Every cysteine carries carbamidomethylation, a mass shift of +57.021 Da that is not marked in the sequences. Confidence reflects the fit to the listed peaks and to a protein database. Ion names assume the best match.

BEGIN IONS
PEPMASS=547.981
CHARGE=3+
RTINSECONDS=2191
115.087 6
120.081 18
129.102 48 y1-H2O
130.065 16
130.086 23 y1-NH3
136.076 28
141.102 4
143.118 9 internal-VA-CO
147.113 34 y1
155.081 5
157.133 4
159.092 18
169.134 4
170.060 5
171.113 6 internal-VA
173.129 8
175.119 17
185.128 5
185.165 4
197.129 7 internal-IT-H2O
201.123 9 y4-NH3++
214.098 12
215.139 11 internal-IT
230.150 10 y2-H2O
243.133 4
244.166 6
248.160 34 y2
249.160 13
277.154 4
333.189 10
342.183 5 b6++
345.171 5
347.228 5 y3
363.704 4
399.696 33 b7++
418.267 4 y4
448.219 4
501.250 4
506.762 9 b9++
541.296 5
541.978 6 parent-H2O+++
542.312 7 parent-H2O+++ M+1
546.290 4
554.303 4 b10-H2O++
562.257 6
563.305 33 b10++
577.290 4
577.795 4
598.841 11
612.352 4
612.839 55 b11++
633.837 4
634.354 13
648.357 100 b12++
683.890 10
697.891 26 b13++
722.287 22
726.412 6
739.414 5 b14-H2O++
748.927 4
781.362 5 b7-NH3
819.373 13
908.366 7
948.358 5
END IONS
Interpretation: SGRRPEDITLVAVTK
Confidence: 99%
Also possible: none
Chemical formula: C70H124N22O23
Theoretical neutral mass: 1640.9210 Da
Matched intensity: 60%
Backbone bonds with an ion: 8 of 14
Order taken from the database: S1-E6, I8-T9

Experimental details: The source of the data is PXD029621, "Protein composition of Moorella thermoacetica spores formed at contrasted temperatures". organism=Moorella thermoacetica ATCC 39073. Conditions of this sample: strain: ATCC 39073; material: spores; treatment: sporulation at 55 °C; medium: meat liver agar; extract: total spore protein extract. Proteins were digested with trypsin. Tandem mass spectra were obtained on Exactive Plus by means of HCD fragmentation.